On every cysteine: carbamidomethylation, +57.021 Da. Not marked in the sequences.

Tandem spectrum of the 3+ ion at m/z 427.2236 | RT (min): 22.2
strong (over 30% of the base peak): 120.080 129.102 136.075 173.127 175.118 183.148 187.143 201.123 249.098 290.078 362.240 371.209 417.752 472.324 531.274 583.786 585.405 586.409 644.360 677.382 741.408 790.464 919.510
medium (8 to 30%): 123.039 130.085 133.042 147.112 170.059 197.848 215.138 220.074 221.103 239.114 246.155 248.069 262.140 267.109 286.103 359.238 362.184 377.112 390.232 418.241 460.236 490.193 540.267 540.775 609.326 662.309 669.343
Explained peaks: 147.112 (y1 +K); 262.140 (y2 +D); 390.232 (y3 +K); 677.382 (y6 +SSL); 790.464 (y7 +L); 919.510 (y8 +E); 540.267 (y9 2+ +C); 583.786 (y10 2+ +S); 201.123 (b2 +LS); 490.193 (b4 +CE); 129.102 (y1-H2O); 130.085 (y1-NH3); 531.274 (y9-H2O 2+); 173.127 (a2); 377.112 (int. SCE); 133.042 (immonium C(cam))
Top hit: LSCELSSLKDK
P(correct): 0.99
Modifications: only the fixed ones
Formula: C53H94N14O20S
Intensity explained: 33%
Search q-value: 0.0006
Order not fixed by the main ion series: S6-L8

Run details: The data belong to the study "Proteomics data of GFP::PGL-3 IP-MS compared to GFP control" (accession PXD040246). The sample comes from Caenorhabditis elegans. Recorded for this sample: material: embryos; treatment: heat stress (26 °C); extract: GFP-Trap immunoprecipitation. Peptides were generated by digestion with trypsin. The instrument was Orbitrap Exploris 480, and the fragmentation method was HCD.